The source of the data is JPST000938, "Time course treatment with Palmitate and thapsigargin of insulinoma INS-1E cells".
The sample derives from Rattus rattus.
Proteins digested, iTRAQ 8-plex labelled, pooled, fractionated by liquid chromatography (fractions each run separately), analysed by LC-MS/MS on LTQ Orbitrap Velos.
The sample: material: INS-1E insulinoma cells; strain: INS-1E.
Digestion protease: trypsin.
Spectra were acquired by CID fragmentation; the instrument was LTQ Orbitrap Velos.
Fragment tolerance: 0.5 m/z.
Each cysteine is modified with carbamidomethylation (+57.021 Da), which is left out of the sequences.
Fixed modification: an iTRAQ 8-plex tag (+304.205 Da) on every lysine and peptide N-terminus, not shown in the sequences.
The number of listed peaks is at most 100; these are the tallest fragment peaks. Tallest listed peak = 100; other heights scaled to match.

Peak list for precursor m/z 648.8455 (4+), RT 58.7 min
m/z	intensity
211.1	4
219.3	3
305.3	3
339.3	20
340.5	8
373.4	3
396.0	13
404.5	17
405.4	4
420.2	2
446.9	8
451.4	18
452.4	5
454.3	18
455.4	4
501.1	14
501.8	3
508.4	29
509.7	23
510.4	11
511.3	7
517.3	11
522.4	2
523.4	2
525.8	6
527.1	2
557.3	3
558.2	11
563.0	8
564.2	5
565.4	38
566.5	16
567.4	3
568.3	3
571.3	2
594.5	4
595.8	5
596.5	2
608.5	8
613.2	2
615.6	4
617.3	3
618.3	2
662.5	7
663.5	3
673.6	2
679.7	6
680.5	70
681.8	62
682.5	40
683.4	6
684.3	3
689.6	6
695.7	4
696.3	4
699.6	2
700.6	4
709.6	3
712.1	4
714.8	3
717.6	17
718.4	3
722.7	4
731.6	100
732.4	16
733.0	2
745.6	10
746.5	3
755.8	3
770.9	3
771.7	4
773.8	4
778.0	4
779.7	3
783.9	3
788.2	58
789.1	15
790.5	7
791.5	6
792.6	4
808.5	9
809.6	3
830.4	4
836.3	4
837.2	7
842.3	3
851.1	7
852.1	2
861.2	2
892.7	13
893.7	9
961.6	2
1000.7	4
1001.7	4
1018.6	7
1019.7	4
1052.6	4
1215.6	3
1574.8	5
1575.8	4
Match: VLDLM(ox)CYM(ox)VLPIQDGGK (prob. 0.99)
Modified residues: oxidation on M5 and oxidation on M8
Share of listed intensity explained: 54%
Backbone bonds with an ion: 13 of 16
From protein: Integrator complex subunit 10 (Ints10, A0ABK0M081)
Location: 569-585
Neutral mass: 2591.353 Da
Peak assignments: 731.6 = b9++ | 680.5 = y4+ | 681.8 = b8++ | 788.2 = b10++ | 565.4 = y3+ | 508.4 = y2+ | 451.4 = y1+ | 717.6 = a4+ | 892.7 = b5+ | 517.3 = b2+ | 745.6 = b4+ | 893.7 = b5+ 13C | 808.5 = y5+ | 608.5 = b7++ | 790.5 = y5-H2O+ | 662.5 = y4-H2O+ | 851.1 = y12++ | 1018.6 = y7+ | 689.6 = y10++ | 452.4 = y1+ 13C | 1574.8 = b10+ | 1052.6 = b6+ | 1019.7 = y7+ 13C | 1000.7 = y7-H2O+ | 1575.8 = b10+ 13C | 809.6 = y5+ 13C | 1215.6 = b7+ | 746.5 = b4+ 13C